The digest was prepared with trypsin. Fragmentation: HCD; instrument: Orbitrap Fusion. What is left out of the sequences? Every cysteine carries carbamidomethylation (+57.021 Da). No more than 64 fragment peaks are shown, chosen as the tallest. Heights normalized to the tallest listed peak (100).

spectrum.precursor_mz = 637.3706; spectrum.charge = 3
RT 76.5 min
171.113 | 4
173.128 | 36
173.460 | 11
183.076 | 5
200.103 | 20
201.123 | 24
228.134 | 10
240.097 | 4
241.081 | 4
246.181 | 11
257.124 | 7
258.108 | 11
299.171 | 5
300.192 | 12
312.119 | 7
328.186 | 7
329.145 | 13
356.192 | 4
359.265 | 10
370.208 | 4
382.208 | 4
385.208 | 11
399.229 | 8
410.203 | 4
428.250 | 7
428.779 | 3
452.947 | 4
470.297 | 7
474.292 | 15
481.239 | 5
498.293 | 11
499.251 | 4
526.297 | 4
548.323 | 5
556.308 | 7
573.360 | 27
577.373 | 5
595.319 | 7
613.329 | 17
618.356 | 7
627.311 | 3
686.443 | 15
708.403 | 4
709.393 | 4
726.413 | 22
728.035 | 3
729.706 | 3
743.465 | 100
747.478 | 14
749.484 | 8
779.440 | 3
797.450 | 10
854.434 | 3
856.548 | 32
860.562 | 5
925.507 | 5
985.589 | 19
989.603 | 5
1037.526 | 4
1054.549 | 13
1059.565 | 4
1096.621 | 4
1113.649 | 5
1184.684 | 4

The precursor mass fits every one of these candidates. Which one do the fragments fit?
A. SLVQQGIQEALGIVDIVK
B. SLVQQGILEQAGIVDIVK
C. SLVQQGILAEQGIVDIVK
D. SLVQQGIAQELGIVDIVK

D

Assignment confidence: 99%
Peaks accounted for:
171.113: internal-GI
173.128: a2
200.103: internal-AQ
201.123: b2
228.134: internal-VQ
240.097: internal-QE-H2O
246.181: y2
257.124: internal-QQ
258.108: internal-QE
299.171: internal-QGI
300.192: b3
328.186: internal-IVD
329.145: internal-AQE
356.192: internal-VQQ
359.265: y3
370.208: internal-QGIA
385.208: internal-GIVD
428.250: b4
428.779: y8++
474.292: y4
548.323: y10-H2O++
556.308: b5
573.360: y5
595.319: b6-H2O
613.329: b6
686.443: y6
708.403: b7-H2O
709.393: b7-NH3
726.413: b7
743.465: y7
779.440: b8-H2O
797.450: b8
856.548: y8
925.507: b9
985.589: y9
1037.526: b10-NH3
1054.549: b10
1096.621: y10-NH3
1113.649: y10
1184.684: y11